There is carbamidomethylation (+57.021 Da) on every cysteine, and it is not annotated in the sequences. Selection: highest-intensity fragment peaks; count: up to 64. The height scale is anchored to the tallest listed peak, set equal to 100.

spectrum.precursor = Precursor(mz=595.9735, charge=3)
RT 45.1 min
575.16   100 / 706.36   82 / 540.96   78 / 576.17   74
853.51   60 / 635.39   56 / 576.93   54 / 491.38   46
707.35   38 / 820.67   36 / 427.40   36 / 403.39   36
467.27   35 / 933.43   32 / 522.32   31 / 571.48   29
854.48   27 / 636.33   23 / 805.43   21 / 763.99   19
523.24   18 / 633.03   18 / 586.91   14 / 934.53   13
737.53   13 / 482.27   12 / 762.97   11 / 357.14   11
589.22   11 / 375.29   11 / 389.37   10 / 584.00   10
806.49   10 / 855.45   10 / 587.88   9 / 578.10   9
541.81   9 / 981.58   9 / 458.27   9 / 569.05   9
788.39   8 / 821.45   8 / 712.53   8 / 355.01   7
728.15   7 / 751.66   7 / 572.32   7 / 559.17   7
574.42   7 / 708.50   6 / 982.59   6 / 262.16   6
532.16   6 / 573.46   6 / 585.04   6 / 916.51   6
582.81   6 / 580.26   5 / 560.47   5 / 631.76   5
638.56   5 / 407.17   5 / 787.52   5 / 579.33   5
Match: FNITDDVQFALDFLK
Certainty: 99%
PTMs: none | Chemical formula: C84H124N18O25 | Precursor error: +0.1 ppm | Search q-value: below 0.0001 | Neutral mass: 1784.899 Da | Order not fixed by the main ion series: F1-N2, T4-V7, F9-A10
Labelled peaks:
575.16   100 (none) / 706.36   82 (none) / 540.96   78 (y9++ or b9++) / 576.17   74 (none)
853.51   60 (y7) / 635.39   56 (y5) / 576.93   54 (none) / 491.38   46 (y8++)
707.35   38 (none) / 820.67   36 (b14++) / 427.40   36 (y7++) / 403.39   36 (b7++)
467.27   35 (b8++) / 933.43   32 (b8) / 522.32   31 (y4) / 571.48   29 (none)
854.48   27 (y7 M+1) / 636.33   23 (y5 M+1) / 805.43   21 (b7) / 763.99   19 (b13++)
523.24   18 (none) / 633.03   18 (b11++) / 586.91   14 (none) / 934.53   13 (b8 M+1)
737.53   13 (none) / 482.27   12 (y8-H2O++) / 762.97   11 (y13++) / 357.14   11 (b3-H2O)
589.22   11 (none) / 375.29   11 (b3) / 389.37   10 (y3-H2O) / 584.00   10 (none)
806.49   10 (b7 M+1) / 855.45   10 (none) / 587.88   9 (none) / 578.10   9 (none)
541.81   9 (none) / 981.58   9 (y8) / 458.27   9 (b4-H2O or b8-H2O++) / 569.05   9 (none)
788.39   8 (b7-NH3) / 821.45   8 (none) / 712.53   8 (none) / 355.01   7 (none)
728.15   7 (none) / 751.66   7 (none) / 572.32   7 (none) / 559.17   7 (none)
574.42   7 (none) / 708.50   6 (none) / 982.59   6 (y8 M+1) / 262.16   6 (b2)
532.16   6 (none) / 573.46   6 (none) / 585.04   6 (none) / 916.51   6 (none)
582.81   6 (none) / 580.26   5 (none) / 560.47   5 (none) / 631.76   5 (none)
638.56   5 (none) / 407.17   5 (y3) / 787.52   5 (none) / 579.33   5 (none)

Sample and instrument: Sample from Eubacterium limosum. The sample: strain: ATCC 8486; material: cells; medium: defined medium with 50 mM proline betaine; treatment: growth substrate proline betaine. Proteolysis was carried out with trypsin. Measurements were performed with Orbitrap Fusion as the instrument. Fragments were measured at unit resolution, so match them within 0.5 m/z.